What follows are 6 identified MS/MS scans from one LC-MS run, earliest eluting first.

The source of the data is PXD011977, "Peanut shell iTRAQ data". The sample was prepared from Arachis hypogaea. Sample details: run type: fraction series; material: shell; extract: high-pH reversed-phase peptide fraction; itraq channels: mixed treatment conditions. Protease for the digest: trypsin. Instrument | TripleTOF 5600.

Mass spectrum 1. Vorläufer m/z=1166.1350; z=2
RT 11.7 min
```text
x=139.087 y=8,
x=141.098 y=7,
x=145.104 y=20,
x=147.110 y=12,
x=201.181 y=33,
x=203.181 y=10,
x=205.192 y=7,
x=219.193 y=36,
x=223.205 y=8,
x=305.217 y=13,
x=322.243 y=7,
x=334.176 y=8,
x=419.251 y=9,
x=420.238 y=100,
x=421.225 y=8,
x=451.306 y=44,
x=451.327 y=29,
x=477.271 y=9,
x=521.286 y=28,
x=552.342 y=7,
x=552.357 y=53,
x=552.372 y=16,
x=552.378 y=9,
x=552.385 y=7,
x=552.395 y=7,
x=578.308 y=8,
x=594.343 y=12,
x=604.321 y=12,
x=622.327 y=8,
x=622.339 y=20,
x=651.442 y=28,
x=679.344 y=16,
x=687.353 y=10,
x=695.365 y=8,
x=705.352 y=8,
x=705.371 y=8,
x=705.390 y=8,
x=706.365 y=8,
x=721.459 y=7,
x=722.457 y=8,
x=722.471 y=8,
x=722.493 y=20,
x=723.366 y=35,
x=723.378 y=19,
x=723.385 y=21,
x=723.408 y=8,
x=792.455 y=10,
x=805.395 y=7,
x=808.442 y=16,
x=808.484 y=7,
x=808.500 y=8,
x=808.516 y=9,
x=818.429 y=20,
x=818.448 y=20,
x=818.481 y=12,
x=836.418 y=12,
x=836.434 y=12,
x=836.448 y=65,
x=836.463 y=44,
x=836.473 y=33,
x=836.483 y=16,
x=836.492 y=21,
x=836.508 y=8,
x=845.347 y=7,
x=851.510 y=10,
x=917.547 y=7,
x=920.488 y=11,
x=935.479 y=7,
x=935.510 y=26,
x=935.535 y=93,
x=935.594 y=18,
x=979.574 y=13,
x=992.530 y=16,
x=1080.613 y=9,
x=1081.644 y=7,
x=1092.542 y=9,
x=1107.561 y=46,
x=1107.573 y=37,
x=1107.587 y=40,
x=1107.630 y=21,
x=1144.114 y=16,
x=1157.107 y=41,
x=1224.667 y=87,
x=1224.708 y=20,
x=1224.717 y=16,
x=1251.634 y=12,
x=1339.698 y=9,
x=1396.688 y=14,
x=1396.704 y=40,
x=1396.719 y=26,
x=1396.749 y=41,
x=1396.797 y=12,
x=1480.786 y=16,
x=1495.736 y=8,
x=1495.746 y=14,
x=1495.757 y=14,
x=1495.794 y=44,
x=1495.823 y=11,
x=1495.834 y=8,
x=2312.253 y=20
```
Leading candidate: (itraq8)-DTTTIVGDGSTQEAVTK(itraq8)
Probability: 99%
Modified residues: an iTRAQ 8-plex tag on the N-terminus and an iTRAQ 8-plex tag on K17 | Formula: C84[13C]14H167N25[15N]2O37 | Mass error: +5.5 ppm | Share of listed intensity explained: 36% | Backbone bonds with an ion: 14 of 16
Labelled peaks:
552.372 y2+
651.442 y3+
722.471 y4+
851.510 y5+
979.574 y6+
1080.613 y7+
1224.667 y9+
1339.698 y10+
1396.719 y11+
1495.794 y12+
420.238 b1+
521.286 b2+
622.339 b3+
723.385 b4+
836.463 b5+
935.535 b6+
1107.587 b8+
1251.634 b10+
604.321 b3-H2O+
705.371 b4-H2O+
818.448 b5-H2O+
594.343 a3+
1157.107 prec-H2O++

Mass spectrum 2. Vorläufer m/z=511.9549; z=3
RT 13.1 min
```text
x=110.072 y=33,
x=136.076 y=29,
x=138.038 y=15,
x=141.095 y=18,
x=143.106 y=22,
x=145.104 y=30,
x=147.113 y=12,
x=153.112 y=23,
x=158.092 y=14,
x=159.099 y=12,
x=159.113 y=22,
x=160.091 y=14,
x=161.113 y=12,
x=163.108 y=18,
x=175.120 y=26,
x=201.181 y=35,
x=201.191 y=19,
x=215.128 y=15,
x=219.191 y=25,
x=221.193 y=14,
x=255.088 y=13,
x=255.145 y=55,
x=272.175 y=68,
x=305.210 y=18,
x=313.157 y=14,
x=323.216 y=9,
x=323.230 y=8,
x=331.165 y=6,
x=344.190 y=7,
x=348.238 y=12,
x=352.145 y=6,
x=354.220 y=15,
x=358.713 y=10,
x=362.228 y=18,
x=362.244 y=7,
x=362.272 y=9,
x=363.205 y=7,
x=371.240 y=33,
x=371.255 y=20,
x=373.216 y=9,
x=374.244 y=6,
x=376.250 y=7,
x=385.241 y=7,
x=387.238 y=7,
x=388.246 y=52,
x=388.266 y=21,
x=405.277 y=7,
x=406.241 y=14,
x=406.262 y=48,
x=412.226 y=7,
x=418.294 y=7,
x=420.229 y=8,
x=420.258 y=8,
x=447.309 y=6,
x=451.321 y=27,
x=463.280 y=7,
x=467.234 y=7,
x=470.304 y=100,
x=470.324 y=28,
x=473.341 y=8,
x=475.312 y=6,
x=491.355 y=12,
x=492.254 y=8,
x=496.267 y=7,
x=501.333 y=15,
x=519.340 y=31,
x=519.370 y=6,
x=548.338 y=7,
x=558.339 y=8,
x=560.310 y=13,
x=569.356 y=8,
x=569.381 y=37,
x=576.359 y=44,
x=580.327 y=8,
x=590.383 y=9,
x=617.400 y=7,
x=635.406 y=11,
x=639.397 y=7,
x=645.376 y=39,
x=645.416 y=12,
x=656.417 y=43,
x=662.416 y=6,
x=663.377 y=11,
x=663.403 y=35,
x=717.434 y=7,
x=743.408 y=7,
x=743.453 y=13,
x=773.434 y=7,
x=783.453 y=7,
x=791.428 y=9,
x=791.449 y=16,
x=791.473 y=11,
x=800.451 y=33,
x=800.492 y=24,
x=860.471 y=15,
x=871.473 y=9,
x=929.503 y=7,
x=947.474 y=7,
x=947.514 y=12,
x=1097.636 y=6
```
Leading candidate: (itraq8)-TLGSAGSSVVVPR
Probability: 99%
Modified residues: an iTRAQ 8-plex tag on the N-terminus | Formula: C59[13C]7H116N19[15N]O21 | Mass error: -26.1 ppm | Share of listed intensity explained: 43% | Backbone bonds with an ion: 12 of 12
Labelled peaks:
175.120 y1+
272.175 y2+
371.240 y3+
470.304 y4+
569.381 y5+
656.417 y6+
743.453 y7+
800.451 y8+
406.262 b1+
519.340 b2+
576.359 b3+
663.403 b4+
791.449 b6+
158.092 y1-NH3+
255.145 y2-NH3+
354.220 y3-NH3+
639.397 y6-NH3+
783.453 y8-NH3+
501.333 b2-H2O+
645.376 b4-H2O+
773.434 b6-H2O+
860.471 b7-H2O+
947.514 b8-H2O+
491.355 a2+
635.406 a4+
331.165 int GSSV

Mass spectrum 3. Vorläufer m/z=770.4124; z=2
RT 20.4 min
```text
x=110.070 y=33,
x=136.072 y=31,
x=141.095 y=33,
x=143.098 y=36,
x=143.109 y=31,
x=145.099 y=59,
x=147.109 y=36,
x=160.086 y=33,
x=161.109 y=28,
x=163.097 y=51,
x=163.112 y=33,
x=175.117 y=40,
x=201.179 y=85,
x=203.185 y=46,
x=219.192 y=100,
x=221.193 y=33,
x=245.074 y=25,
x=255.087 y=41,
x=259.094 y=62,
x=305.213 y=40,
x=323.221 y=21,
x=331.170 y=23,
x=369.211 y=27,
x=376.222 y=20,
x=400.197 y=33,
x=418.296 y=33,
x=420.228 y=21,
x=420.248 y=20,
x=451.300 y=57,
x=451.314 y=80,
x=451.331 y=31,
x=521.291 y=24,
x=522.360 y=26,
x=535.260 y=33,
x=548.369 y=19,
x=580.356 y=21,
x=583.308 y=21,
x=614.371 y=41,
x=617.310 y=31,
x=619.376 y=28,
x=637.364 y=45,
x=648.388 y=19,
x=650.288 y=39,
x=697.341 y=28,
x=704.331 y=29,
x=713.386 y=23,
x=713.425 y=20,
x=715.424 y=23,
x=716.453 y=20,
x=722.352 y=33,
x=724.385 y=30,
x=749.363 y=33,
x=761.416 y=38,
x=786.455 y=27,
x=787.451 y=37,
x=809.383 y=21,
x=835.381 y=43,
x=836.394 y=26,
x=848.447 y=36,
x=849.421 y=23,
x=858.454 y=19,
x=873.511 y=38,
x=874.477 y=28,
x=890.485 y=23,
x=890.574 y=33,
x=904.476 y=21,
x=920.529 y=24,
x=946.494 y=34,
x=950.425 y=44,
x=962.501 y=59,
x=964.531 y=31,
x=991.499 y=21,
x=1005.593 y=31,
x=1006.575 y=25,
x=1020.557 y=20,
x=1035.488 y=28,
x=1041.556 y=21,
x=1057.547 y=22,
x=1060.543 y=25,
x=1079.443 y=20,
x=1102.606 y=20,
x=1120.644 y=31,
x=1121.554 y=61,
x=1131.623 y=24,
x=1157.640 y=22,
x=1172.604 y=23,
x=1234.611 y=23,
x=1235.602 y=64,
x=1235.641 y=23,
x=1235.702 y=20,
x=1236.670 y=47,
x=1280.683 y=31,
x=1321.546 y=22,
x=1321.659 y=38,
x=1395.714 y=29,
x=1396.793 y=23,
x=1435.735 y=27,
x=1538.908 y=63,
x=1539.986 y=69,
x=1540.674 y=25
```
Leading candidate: (itraq8)-DDDVVIVAAYR
Probability: 90%
Modified residues: an iTRAQ 8-plex tag on the N-terminus | Formula: C61[13C]7H110N17[15N]O22 | Mass error: -9.4 ppm | Share of listed intensity explained: 11% | Backbone bonds with an ion: 6 of 10
Labelled peaks:
175.117 y1+
1005.593 y9+
420.248 b1+
535.260 b2+
650.288 b3+
749.363 b4+
1131.623 b8+
873.511 y8-NH3+
1102.606 y10-H2O+
761.416 prec-H2O++
305.213 cleaved tag

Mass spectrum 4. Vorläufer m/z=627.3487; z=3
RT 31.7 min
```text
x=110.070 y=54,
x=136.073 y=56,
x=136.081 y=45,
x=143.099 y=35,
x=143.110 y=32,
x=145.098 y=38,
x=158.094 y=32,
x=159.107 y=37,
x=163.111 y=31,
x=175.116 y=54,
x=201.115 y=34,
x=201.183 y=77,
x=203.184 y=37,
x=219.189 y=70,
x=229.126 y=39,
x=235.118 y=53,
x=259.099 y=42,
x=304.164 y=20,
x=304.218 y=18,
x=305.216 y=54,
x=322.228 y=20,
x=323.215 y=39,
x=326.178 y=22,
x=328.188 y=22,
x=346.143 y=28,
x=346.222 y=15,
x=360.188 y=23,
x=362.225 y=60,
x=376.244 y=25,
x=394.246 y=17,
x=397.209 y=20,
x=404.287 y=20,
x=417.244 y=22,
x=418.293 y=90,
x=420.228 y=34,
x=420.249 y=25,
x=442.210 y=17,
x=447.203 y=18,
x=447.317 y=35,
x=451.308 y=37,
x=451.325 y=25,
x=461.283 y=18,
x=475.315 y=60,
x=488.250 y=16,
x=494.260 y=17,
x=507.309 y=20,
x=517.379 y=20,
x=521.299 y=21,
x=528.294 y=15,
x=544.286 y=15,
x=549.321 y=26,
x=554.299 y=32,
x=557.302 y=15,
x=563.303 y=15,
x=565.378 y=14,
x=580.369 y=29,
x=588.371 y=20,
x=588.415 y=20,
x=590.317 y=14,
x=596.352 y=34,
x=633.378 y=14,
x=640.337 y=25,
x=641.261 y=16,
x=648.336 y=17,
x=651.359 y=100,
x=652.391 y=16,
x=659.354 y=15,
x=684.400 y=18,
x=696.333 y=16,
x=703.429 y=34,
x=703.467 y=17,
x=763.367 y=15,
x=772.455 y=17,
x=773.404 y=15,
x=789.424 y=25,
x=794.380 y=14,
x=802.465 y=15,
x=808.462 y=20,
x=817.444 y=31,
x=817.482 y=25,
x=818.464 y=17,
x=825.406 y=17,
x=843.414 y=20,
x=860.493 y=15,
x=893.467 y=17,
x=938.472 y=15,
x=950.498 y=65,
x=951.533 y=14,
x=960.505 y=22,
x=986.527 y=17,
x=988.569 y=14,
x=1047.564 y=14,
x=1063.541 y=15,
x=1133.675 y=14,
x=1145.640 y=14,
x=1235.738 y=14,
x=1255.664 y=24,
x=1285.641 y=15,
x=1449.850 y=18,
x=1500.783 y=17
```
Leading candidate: (itraq8)-GILDNLGIEPHLER
Probability: 99%
Modified residues: an iTRAQ 8-plex tag on the N-terminus | Formula: C76[13C]7H138N23[15N]O25 | Mass error: -12.1 ppm | Share of listed intensity explained: 25% | Backbone bonds with an ion: 11 of 13
Labelled peaks:
175.116 y1+
304.164 y2+
417.244 y3+
554.299 y4+
651.359 y5+
326.178 y5++
893.467 y7+
950.498 y8+
362.225 b1+
475.315 b2+
703.429 b4+
817.482 b5+
158.094 y1-NH3+
763.367 y6-NH3+
1500.783 y13-H2O+
447.317 a2+
397.209 int GIEP
110.070 Imm-H

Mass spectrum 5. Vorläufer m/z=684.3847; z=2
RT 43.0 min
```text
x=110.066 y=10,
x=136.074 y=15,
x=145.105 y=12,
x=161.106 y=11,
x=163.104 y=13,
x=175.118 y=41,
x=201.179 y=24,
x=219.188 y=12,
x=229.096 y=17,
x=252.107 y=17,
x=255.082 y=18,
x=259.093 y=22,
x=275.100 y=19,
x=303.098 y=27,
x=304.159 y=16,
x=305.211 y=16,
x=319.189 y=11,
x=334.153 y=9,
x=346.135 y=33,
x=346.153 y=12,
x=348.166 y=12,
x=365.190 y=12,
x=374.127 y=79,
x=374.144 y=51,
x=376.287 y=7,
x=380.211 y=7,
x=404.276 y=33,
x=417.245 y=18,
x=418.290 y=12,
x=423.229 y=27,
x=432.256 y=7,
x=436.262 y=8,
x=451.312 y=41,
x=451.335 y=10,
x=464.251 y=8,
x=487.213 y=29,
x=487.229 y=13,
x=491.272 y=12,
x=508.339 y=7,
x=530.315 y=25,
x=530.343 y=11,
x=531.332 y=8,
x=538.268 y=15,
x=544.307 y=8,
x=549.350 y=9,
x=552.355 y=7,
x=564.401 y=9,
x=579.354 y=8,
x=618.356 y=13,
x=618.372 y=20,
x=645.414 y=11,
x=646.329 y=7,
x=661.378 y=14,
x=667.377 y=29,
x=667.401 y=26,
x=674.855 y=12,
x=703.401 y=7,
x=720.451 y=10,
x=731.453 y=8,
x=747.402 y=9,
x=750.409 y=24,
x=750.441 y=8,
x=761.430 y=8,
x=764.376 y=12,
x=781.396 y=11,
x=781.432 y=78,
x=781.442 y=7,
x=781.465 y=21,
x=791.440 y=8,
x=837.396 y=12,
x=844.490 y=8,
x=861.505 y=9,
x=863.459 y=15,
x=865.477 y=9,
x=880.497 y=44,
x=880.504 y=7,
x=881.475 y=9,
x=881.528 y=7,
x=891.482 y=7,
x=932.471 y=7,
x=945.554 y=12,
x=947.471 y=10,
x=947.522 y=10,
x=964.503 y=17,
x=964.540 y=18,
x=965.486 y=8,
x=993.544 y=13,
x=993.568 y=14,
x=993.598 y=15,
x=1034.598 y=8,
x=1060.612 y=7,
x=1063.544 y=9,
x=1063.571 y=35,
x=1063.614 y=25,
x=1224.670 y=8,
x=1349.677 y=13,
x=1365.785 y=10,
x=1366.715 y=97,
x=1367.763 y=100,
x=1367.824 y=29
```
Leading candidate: (itraq8)-VVDIVDTFR
Probability: 90%
Modified residues: an iTRAQ 8-plex tag on the N-terminus | Formula: C55[13C]7H102N15[15N]O18 | Mass error: -15.7 ppm | Share of listed intensity explained: 12% | Backbone bonds with an ion: 5 of 8
Labelled peaks:
175.118 y1+
423.229 y3+
750.409 y6+
964.503 y8+
404.276 b1+
618.372 b3+
731.453 b4+
945.554 b6+
947.471 y8-NH3+
376.287 a1+
305.211 cleaved tag

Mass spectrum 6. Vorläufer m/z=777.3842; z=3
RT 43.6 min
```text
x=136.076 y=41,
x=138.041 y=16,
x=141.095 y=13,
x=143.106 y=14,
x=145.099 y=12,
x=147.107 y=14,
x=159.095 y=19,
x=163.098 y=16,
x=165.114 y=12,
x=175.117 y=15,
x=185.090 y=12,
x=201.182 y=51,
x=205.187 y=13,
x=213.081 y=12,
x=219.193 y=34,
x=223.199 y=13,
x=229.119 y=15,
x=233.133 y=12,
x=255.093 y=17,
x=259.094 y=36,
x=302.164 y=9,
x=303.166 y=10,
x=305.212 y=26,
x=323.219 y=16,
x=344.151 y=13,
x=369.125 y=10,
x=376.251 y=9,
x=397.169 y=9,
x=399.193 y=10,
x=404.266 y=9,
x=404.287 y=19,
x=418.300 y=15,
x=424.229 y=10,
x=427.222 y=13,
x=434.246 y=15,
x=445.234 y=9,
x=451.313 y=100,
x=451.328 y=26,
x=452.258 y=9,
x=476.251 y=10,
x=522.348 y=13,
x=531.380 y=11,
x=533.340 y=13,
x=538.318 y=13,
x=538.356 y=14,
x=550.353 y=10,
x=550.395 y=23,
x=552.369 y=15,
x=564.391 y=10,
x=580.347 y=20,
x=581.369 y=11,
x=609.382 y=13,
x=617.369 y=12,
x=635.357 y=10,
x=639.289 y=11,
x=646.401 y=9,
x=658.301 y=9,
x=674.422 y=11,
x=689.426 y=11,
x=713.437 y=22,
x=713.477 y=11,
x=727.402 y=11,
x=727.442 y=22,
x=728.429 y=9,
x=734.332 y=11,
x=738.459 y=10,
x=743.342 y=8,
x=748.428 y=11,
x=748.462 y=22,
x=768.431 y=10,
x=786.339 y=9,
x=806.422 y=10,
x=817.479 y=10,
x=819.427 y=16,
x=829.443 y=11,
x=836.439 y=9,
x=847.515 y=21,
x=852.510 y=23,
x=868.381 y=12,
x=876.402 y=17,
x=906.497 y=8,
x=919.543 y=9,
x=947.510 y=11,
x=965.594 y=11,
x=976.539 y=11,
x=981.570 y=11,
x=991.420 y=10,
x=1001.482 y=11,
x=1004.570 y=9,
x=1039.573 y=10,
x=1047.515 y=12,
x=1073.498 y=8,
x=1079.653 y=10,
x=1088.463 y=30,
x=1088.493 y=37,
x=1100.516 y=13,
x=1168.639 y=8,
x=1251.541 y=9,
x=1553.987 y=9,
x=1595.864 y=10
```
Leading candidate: (itraq8)-IISAYLNYPDAAEEDVSR
Probability: 90%
Modified residues: an iTRAQ 8-plex tag on the N-terminus | Formula: C96[13C]7H160N25[15N]O35 | Mass error: -18.7 ppm | Share of listed intensity explained: 16% | Backbone bonds with an ion: 11 of 17
Labelled peaks:
175.117 y1+
476.251 y4+
734.332 y6+
876.402 y8+
991.420 y9+
1088.493 y10+
1251.541 y11+
418.300 b1+
531.380 b2+
852.510 b5+
965.594 b6+
1079.653 b7+
136.076 Imm-Y
305.212 cleaved tag